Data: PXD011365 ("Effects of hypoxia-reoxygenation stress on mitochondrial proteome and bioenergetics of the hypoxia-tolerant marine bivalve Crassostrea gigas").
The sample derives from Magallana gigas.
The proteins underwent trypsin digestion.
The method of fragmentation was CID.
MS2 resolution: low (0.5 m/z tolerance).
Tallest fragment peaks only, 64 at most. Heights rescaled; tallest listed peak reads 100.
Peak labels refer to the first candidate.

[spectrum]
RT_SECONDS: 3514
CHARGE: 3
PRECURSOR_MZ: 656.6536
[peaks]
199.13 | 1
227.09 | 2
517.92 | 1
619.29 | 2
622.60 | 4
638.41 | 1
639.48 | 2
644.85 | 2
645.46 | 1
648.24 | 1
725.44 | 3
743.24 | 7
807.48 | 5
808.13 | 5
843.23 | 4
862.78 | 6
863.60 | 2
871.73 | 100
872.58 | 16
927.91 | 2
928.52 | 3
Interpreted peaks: 622.60: b11++ | 638.41: y4+ | 725.44: y5+ | 743.24: y11++ | 843.23: y13++ | 871.73: y14++
Top hit: LLGAEYQMHTVSNYWR
Assignment confidence: 90%
Calculated mass: 1966.9360 Da; Precursor error: +1.5 ppm; Matched intensity: 71%; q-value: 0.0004; Measured neutral mass: 1966.939 Da